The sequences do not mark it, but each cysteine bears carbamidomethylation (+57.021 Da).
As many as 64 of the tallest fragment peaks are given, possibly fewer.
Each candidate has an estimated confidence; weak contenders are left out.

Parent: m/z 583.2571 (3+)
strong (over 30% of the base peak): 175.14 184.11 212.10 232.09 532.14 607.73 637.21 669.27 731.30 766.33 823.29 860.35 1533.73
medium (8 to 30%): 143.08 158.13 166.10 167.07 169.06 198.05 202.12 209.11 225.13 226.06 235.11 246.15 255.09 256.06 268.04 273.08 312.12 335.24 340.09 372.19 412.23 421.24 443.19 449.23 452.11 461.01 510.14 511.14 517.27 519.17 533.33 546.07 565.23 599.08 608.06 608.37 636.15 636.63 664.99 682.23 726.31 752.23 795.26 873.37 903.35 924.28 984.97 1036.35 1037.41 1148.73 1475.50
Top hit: [Carbamyl]-GTAM[Oxidation]NPVDHPHGGGEGR
Confidence: 0.85
Mods: carbamylation on the N-terminus and oxidation on M4; Theoretical neutral mass: 1746.7492 Da; Precursor mass error: +0.1 ppm; Bonds covered: 11 of 16; Taxon: Escherichia coli
Peak annotations: 158.13 is y(1)-NH3+, 175.14 is y(1)+, 184.11 is b(2)-H2O+, 202.12 is b(2)+, 232.09 is y(2)+, 255.09 is b(3)-H2O+, 273.08 is b(3)+, 335.24 is y(7)++, 452.11 is y(9)++, 532.14 is y(6)+, 533.33 is y(6)+ isotope, 607.73 is y(12)++, 637.21 is b(12)++, 664.99 is y(13)++, 669.27 is y(7)+, 766.33 is y(8)+, 903.35 is y(9)+, 1475.50 is y(14)+

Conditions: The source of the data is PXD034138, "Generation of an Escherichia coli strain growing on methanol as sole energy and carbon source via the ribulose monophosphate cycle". The sample originates from Escherichia coli. Recorded for this sample: material: cells. Proteins were cut into peptides with trypsin. Measured on Orbitrap Fusion Lumos. Low-resolution MS/MS; allow 0.5 m/z on fragment masses.